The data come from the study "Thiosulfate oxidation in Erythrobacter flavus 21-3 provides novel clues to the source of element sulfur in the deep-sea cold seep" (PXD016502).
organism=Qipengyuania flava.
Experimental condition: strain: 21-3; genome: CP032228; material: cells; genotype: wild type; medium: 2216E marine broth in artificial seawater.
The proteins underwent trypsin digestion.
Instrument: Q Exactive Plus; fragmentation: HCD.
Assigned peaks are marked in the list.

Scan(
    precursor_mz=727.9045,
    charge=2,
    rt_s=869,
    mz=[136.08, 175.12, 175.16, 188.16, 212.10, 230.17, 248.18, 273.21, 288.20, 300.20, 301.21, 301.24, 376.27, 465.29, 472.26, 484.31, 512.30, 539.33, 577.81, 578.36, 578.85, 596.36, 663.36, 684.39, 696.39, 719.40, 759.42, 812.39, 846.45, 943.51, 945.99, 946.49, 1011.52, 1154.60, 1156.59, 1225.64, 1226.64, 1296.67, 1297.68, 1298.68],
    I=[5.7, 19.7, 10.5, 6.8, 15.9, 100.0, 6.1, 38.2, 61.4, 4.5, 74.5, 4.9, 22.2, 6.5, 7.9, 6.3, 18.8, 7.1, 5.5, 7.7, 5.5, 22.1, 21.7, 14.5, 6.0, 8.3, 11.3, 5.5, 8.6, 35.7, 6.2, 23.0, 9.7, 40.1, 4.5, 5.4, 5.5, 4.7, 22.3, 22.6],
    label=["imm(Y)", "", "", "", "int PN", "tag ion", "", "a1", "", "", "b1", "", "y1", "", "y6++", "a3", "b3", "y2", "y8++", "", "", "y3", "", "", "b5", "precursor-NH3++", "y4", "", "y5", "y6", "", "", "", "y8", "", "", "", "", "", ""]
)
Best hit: [TMT6plex]-APNPSYGYK[TMT6plex]
Match probability: 99%
Mods: a TMT 6/10/11-plex tag on the N-terminus and a TMT 6/10/11-plex tag on K9; Monoisotopic mass: 1453.7971 Da; Precursor error: -1.8 ppm; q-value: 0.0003; Neutral mass: 1453.794 Da